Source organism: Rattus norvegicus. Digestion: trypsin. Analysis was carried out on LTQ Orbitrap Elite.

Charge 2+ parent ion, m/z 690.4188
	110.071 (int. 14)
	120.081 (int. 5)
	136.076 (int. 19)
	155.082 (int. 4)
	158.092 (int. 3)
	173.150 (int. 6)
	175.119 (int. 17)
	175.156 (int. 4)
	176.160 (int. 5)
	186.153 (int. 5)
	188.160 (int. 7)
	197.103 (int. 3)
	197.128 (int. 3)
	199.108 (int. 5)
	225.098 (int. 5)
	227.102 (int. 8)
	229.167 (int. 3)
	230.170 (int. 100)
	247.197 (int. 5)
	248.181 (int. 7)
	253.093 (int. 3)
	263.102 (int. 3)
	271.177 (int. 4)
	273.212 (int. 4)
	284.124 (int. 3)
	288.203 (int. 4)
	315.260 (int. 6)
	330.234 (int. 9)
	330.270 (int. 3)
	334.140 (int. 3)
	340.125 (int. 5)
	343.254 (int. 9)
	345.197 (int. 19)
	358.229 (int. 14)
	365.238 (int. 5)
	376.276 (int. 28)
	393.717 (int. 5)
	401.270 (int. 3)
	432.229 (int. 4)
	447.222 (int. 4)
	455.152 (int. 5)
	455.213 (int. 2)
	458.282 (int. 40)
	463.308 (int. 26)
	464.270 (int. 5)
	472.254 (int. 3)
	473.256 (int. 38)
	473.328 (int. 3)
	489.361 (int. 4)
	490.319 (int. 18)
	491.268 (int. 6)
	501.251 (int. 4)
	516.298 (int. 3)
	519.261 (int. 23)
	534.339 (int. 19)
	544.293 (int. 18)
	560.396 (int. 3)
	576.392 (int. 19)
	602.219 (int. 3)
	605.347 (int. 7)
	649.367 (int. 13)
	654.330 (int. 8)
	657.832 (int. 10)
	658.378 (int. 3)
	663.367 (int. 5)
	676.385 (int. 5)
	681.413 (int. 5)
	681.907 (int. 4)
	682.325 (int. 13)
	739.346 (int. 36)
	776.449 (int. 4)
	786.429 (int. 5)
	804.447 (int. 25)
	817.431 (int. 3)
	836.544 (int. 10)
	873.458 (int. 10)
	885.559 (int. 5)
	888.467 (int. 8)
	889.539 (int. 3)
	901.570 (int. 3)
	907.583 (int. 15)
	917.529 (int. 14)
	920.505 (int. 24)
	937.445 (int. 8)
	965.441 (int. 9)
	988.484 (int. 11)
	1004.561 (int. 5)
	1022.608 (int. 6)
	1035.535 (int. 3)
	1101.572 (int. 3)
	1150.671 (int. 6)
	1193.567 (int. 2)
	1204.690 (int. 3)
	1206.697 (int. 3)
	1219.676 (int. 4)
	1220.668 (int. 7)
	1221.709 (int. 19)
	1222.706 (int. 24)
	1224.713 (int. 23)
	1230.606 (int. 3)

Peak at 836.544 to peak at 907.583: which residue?
A difference of 71.039 is observed; it matches alanine (A), residue mass 71.037.

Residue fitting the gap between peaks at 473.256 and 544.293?
A gap of 71.037 fits alanine (A), residue mass 71.037.

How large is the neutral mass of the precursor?
The expression (m/z − 1.00728) × 2 evaluates to 1378.823 Da.

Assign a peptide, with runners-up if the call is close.
(tmt)-QDAFLLSK(tmt), 0.99

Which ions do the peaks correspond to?
immonium F 120.081 | tag ion 230.170 | a1 330.234 | internal DAF 334.140 | b1 358.229 | y1 376.276 | internal DAFL 447.222 | y2 463.308 | b2 473.256 | a3 516.298 | b3 544.293 | y3 576.392 | parent-H2O++ 681.413 | parent-NH3++ 681.907 | a5 776.449 | b5-H2O 786.429 | b5 804.447 | y5 836.544 | a6 889.539 | y6 907.583 | b6 917.529 | b7 1004.561 | y7 1022.608

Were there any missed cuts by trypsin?
No missed cleavages.

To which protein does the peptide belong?
Thimet oligopeptidase (Thop1, P24155), residues 668 to 675.

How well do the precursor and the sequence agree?
Compared with the calculated m/z (690.4186), the error amounts to +0.3 ppm.

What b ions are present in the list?
b1, b2, b3, b5, b6 and b7.